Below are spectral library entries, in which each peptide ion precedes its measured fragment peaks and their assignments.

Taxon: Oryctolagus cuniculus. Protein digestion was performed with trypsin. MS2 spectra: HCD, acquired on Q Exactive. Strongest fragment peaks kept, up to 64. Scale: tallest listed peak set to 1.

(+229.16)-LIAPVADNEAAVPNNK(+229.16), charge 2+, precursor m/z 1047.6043
picco 701.414: 1.000 y4
picco 230.170: 0.758 intact tag
picco 527.375: 0.503 b3
picco 343.254: 0.496 b1
picco 456.338: 0.471 b2
picco 315.259: 0.262 a1
picco 376.276: 0.124 y1
picco 428.343: 0.100 a2
picco 723.496: 0.084 b5
picco 1295.721: 0.081 b11 iso1
picco 490.317: 0.075 y2
picco 1223.678: 0.072 b10
picco 383.192: 0.069 internal-PVAD
picco 1294.716: 0.067 b11
picco 800.480: 0.066 y5
picco 909.558: 0.063 b7
picco 871.520: 0.062 y6
picco 169.134: 0.057 internal-PV-CO
picco 499.379: 0.056 a3
picco 604.362: 0.055 y3
picco 942.552: 0.054 y7
picco 768.349: 0.051
picco 188.159: 0.049
picco 624.426: 0.047 b4
picco 1152.644: 0.047 b9
picco 794.530: 0.045 b6
picco 684.389: 0.044 y4-NH3
picco 268.166: 0.043 internal-APV
picco 230.158: 0.037
picco 1393.787: 0.037 b12
picco 697.314: 0.037
picco 626.276: 0.035 internal-PVADNE
picco 176.159: 0.034
picco 751.328: 0.034
picco 455.355: 0.034
picco 680.288: 0.033
picco 1124.646: 0.031 a9
picco 175.156: 0.030
picco 544.286: 0.027
picco 501.192: 0.026
picco 312.717: 0.026
picco 1023.602: 0.025 b8
picco 430.155: 0.024 internal-ADNE
picco 1358.066: 0.024
picco 867.419: 0.023
picco 244.092: 0.023 internal-NE
picco 1185.631: 0.022 y9
picco 576.825: 0.022
picco 197.128: 0.022 internal-PV
picco 330.270: 0.022
picco 695.501: 0.021 a5
picco 497.235: 0.021 internal-PVADN
picco 484.864: 0.021
picco 543.204: 0.021
picco 612.290: 0.021
picco 1078.852: 0.021
picco 669.321: 0.020
picco 1531.385: 0.020
picco 484.165: 0.020
picco 338.583: 0.019
picco 173.150: 0.019
picco 326.147: 0.019 internal-PNN
picco 1014.569: 0.019
picco 530.266: 0.018
How sure: 99%

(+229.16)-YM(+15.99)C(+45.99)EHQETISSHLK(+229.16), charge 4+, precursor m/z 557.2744
picco 110.071: 1.000 immonium H
picco 489.359: 0.293 y2
picco 376.275: 0.277 y1
picco 313.712: 0.086 y3²⁺
picco 230.170: 0.082 intact tag
picco 754.307: 0.061 b4-CH4SO
picco 510.217: 0.046
picco 726.314: 0.044
picco 446.187: 0.040
picco 625.264: 0.040 b3-CH4SO
picco 393.233: 0.039 b1
picco 574.738: 0.039
picco 365.237: 0.038 a1
picco 542.217: 0.038 b6²⁺
picco 101.071: 0.036 immonium Q
picco 606.736: 0.035 b7²⁺
picco 800.481: 0.033 y5
picco 616.256: 0.030
picco 102.055: 0.030 immonium E
picco 225.098: 0.027 internal-SH
picco 540.269: 0.027 b2
picco 648.750: 0.026 b8-NH3²⁺
picco 818.306: 0.025 b4
picco 341.144: 0.025 internal-QET-H2O
picco 213.087: 0.024
picco 476.269: 0.024 b2-CH4SO
picco 110.075: 0.024
picco 689.262: 0.024 b3
picco 464.189: 0.023
picco 187.144: 0.023
picco 626.416: 0.023 y3
picco 359.155: 0.022 internal-QET
picco 223.155: 0.022 internal-HL-CO
picco 648.257: 0.021 b8-H2O²⁺
picco 400.743: 0.020 y5²⁺
picco 563.325: 0.019 y8-H2O²⁺
picco 487.201: 0.018
picco 602.753: 0.018
picco 657.261: 0.018 b8²⁺
picco 251.150: 0.018 internal-HL
picco 489.325: 0.018
picco 627.354: 0.018 y9-H2O²⁺
picco 258.108: 0.017 internal-QE
picco 432.189: 0.017
picco 891.368: 0.016 b5-CH4SO
picco 639.251: 0.016
picco 122.009: 0.016
picco 357.227: 0.016 y4²⁺
picco 955.366: 0.016 b5
picco 617.750: 0.016
picco 478.186: 0.015 b5²⁺
picco 507.811: 0.015 y7²⁺
picco 863.369: 0.015
picco 417.692: 0.015
picco 541.774: 0.014
picco 572.833: 0.014
picco 175.119: 0.014
picco 496.220: 0.014
picco 2152.868: 0.013
picco 1190.369: 0.013
picco 175.156: 0.012
picco 790.138: 0.012
picco 230.113: 0.012 internal-QE-CO
picco 523.019: 0.012
How sure: 99%

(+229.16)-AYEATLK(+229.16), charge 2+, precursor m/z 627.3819
picco 230.170: 1.000 intact tag
picco 301.207: 0.444 b1
picco 376.276: 0.408 y1
picco 593.313: 0.313 b3
picco 1096.625: 0.295
picco 273.212: 0.255 a1
picco 664.350: 0.231 b4
picco 661.444: 0.213 y4
picco 464.271: 0.205 b2
picco 765.397: 0.202 b5
picco 590.407: 0.159 y3
picco 953.551: 0.156 y6
picco 1095.625: 0.154
picco 489.360: 0.148 y2
picco 188.160: 0.113
picco 565.319: 0.111 a3
picco 878.482: 0.086 b6
picco 1024.584: 0.082
picco 790.487: 0.082 y5
picco 436.275: 0.079 a2
picco 136.076: 0.066 immonium Y
picco 176.159: 0.062
picco 896.493: 0.049
picco 186.153: 0.048
picco 737.402: 0.042 a5
picco 636.356: 0.042 a4
picco 293.113: 0.042 internal-YE
picco 721.373: 0.041
picco 747.387: 0.040 b5-H2O
picco 175.156: 0.037
picco 1081.618: 0.032
picco 229.167: 0.031
picco 605.367: 0.030
picco 364.150: 0.030 internal-YEA
picco 218.150: 0.027
picco 1079.617: 0.026
picco 860.474: 0.024 b6-H2O
picco 1098.518: 0.022
picco 1078.606: 0.022
picco 265.118: 0.022 internal-YE-CO
picco 593.266: 0.021
picco 790.193: 0.020
picco 173.149: 0.020
picco 230.153: 0.019
picco 618.375: 0.019 precursor-H2O²⁺
picco 850.487: 0.019 a6
picco 220.150: 0.018
picco 219.147: 0.017
picco 504.320: 0.017
picco 1021.105: 0.016
picco 302.135: 0.016 internal-EAT
picco 495.314: 0.016
picco 161.877: 0.016
picco 375.271: 0.016
picco 645.438: 0.016
picco 1050.994: 0.016
picco 248.180: 0.015
picco 707.320: 0.015
picco 946.336: 0.015
picco 465.200: 0.015 internal-YEAT
picco 162.978: 0.015
picco 121.847: 0.014
picco 338.034: 0.014
picco 184.200: 0.014
How sure: 99%